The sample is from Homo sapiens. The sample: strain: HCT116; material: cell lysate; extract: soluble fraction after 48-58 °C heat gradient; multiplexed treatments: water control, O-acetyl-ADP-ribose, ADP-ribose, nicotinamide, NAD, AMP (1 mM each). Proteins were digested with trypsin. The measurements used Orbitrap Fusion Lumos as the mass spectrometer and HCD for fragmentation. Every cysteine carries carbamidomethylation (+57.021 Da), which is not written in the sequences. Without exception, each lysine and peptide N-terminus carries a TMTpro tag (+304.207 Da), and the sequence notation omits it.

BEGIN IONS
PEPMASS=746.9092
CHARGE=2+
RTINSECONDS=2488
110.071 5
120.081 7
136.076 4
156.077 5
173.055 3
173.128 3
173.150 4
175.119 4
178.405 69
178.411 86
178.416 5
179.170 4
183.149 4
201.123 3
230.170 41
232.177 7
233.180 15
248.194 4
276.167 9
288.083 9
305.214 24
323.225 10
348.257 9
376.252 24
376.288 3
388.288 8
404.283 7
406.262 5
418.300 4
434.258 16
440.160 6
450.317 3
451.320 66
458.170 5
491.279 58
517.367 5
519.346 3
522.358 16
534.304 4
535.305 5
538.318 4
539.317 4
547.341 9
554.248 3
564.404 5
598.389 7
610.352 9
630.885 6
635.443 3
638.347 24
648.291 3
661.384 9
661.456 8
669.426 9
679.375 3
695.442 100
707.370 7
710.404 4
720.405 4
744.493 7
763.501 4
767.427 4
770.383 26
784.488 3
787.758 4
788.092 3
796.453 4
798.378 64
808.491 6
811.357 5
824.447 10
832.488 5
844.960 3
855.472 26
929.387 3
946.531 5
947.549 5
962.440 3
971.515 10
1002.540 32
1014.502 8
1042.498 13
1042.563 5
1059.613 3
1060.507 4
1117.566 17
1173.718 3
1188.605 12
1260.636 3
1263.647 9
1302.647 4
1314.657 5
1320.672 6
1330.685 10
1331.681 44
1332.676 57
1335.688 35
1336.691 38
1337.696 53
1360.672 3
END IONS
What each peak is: 451.320 is y(1)+ +K, 598.389 is y(2)+ +F, 695.442 is y(3)+ +P, 855.472 is y(4)+ +C, 1002.540 is y(5)+ +F, 1117.566 is y(6)+ +D, 376.252 is b(1)+ +A, 491.279 is b(2)+ +D, 638.347 is b(3)+ +F, 798.378 is b(4)+ +C, 1042.498 is b(6)+ +PF, 348.257 is a(1)+, 610.352 is a(3)+, 770.383 is a(4)+, 1014.502 is a(6)+, 120.081 is immonium F, 305.214 is cleaved tag
Leading candidate: ADFCPFK, very strong, 99%
Molecular formula: C57[13C]14H107N11[15N]4O17S | Precursor error: -0.2 ppm | Explained intensity: 38% | Observed mass: 1491.804 Da